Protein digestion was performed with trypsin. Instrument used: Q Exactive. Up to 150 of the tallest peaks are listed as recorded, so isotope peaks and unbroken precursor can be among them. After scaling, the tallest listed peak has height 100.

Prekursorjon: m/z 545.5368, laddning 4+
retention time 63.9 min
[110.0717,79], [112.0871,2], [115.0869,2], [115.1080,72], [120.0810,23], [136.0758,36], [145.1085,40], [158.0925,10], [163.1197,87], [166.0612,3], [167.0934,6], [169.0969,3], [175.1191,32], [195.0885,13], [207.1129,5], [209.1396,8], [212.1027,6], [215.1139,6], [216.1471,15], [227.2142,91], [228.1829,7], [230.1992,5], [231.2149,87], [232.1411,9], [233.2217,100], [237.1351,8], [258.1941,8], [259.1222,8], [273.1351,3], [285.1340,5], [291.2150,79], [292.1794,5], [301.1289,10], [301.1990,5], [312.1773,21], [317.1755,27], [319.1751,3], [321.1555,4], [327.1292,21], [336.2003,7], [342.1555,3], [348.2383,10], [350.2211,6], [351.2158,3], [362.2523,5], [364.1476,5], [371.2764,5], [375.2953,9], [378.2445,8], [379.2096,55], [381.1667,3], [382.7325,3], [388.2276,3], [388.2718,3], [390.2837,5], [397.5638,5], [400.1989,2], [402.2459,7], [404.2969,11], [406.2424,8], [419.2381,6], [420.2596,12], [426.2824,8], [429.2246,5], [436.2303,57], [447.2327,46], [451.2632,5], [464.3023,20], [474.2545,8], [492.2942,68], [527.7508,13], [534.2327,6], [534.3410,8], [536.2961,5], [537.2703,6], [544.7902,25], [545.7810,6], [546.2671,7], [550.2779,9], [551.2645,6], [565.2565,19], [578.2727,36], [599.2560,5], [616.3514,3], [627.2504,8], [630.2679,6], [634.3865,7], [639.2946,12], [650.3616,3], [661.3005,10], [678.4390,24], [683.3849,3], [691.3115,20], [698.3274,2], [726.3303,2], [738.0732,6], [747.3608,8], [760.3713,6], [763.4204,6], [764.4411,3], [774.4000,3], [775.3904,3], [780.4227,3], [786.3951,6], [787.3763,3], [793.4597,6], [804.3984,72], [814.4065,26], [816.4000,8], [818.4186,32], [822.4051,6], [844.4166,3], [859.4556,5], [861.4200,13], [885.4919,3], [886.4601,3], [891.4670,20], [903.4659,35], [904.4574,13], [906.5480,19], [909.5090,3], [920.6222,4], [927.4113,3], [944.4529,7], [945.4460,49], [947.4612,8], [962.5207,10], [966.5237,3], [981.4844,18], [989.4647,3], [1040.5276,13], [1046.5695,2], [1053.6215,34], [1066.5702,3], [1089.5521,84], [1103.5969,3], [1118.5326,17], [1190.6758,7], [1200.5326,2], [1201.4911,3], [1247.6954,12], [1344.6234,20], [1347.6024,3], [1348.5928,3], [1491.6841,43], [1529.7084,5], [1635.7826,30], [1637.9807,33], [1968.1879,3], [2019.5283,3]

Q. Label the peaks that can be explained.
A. 291.2150 [y1 +K[+144.1021]], 406.2424 [y2 +D], 678.4390 [y3 +K[+144.1021]], 793.4597 [y4 +D], 906.5480 [y5 +L], 1053.6215 [y6 +F], 1190.6758 [y7 +H], 397.5638 [y7^3], 1247.6954 [y8 +G], 232.1411 [b1 +[+144.1021]-S], 319.1751 [b2 +S], 447.2327 [b3 +Q], 578.2727 [b4 +M], 989.4647 [b8], 388.2276 [y2-18], 429.2246 [b3-18], 419.2381 [a3], 550.2779 [a4], 110.0717 [Imm-H], 120.0810 [Imm-F], 145.1085 [whole tag], 115.1080 [tag reporter]

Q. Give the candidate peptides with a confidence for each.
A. [+144.1021]-SSQMPAWGHFLDK[+144.1021]DK[+144.1021]
Probability correct: 0.99